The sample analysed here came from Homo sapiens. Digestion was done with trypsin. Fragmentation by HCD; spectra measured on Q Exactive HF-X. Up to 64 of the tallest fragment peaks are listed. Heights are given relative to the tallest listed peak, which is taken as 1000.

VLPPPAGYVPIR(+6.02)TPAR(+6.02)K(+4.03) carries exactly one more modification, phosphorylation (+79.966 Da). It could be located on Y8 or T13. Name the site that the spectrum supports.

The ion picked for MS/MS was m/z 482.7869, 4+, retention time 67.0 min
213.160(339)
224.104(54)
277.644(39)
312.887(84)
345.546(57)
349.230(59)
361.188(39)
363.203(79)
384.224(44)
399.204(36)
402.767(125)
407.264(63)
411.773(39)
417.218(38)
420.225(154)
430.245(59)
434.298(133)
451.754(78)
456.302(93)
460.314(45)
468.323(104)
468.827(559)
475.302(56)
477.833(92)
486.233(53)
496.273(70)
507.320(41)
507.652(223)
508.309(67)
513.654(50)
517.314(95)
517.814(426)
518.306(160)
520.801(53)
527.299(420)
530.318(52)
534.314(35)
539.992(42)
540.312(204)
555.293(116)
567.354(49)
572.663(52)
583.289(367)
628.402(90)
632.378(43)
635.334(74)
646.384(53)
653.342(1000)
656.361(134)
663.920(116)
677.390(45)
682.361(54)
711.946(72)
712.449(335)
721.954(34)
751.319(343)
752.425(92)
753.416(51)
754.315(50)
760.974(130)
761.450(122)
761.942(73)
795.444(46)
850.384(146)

The modified site is T13, giving VLPPPAGYVPIR(+6.02)T(+79.97)PAR(+6.02)K(+4.03). When tested against y8+++ at 345.546, y8++ at 517.814 and y9++ at 567.354, the placement at T13 holds and the placement at Y8 does not.

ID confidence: 0.99
Explained peaks:
213.160	b2
345.546	y8+++
363.203	internal PPPA
407.264	b4
420.225	internal PPPAG
468.827	y8-H3PO4++
486.233	internal PPAGY
517.814	y8++
540.312	y14+++
567.354	y9++
572.663	y15+++
583.289	internal PPPAGY
628.402	y11-H3PO4++
632.378	b7
663.920	y12-H3PO4++
677.390	y11++
712.449	y13-H3PO4++
752.425	y13-H2O++
760.974	y14-H3PO4++
761.450	y13++
795.444	b8